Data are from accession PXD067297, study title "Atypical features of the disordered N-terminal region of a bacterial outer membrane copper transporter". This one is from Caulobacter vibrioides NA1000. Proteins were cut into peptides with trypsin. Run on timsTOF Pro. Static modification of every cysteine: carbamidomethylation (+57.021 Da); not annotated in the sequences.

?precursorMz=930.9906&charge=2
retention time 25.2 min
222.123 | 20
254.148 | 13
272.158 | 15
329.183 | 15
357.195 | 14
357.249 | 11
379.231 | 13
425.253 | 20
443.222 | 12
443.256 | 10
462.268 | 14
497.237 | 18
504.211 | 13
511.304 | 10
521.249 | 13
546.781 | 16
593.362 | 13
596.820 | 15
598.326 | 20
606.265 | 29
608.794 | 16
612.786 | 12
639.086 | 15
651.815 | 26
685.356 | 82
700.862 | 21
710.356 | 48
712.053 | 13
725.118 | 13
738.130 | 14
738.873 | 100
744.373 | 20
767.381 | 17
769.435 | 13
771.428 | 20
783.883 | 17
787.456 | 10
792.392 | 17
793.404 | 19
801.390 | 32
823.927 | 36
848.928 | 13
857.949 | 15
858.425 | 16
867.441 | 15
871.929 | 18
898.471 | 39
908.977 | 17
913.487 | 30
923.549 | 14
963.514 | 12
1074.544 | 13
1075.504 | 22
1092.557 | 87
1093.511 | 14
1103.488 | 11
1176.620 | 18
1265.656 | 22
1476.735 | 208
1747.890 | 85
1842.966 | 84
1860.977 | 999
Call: LTGIGPMVGHNVSHSNIK
Est. probability: 99%
Modified residues: none
Error: -0.5 ppm
Explained intensity: 74%
Bonds covered: 13 of 17
Protein: Large ribosomal subunit protein bL28 (rpmB, B8H0R5)
Residues: 7-24
Protein's organism: Caulobacter vibrioides
Specificity: one end was not made by the enzyme
Order taken from the database: P6-V8, G9-H10, N11-V12
Fragment matches:
254.15  b3-H2O
272.16  b3
329.18  int TGIG
443.26  y4-H2O
546.78  y10++
598.33  y5
685.36  y6
700.86  b14++
710.36  y13++
738.87  y14++
744.37  b15++
769.44  b8
792.39  b16-H2O++
801.39  b16++
823.93  y16++
848.93  b17-H2O++
857.95  b17++
898.47  y8
963.51  b10
1074.54  y10-H2O
1092.56  y10
1176.62  b12
1476.74  y14
1747.89  y17
1860.98  p